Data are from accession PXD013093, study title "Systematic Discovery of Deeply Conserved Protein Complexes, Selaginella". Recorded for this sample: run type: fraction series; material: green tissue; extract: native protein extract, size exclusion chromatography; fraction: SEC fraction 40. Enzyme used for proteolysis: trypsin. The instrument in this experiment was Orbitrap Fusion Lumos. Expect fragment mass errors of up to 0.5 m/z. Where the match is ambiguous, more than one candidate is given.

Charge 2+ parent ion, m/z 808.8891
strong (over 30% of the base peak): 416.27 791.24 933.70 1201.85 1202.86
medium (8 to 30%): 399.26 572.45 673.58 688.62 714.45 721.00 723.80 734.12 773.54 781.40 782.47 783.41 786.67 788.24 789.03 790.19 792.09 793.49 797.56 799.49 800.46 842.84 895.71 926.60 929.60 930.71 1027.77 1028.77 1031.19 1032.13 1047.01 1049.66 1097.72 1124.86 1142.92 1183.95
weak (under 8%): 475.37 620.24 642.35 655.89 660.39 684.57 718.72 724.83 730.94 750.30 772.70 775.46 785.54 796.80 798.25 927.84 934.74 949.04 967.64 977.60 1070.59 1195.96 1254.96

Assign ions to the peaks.
416.27: y4 | 572.45: y5 | 673.58: y6 | 684.57: b7 | 786.67: y7 | 926.60: b9-H2O | 933.70: y8 | 934.74: y8+i | 1027.77: b10-H2O | 1201.85: b11 | 1202.86: b11+i | 1254.96: y11

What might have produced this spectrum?
SFGAASYFLTRPEGN
ID confidence: high